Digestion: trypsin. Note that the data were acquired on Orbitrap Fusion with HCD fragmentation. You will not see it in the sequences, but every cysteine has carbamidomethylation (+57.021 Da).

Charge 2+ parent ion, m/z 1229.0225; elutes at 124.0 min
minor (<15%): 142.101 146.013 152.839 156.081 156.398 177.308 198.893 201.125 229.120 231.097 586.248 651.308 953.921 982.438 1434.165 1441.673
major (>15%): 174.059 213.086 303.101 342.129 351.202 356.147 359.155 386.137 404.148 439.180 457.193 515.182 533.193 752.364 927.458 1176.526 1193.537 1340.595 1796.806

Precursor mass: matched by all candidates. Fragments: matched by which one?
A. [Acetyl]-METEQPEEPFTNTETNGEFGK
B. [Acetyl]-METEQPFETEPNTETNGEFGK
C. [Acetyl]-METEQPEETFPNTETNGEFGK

The peptide is [Acetyl]-METEQPEETFPNTETNGEFGK (C).

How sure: very strong, 99%
Peak labels: 174.059 b1, 213.086 int. ET-H2O, 231.097 int. ET, 303.101 b2, 351.202 y3, 356.147 int. PEE, 359.155 int. TEQ, 386.137 b3-H2O, 404.148 b3, 457.193 int. PEET, 515.182 b4-H2O, 533.193 b4, 651.308 y6, 752.364 y7, 953.921 y17-H2O^2, 982.438 y9, 1176.526 y11-NH3, 1193.537 y11, 1340.595 y12, 1441.673 y13, 1796.806 y16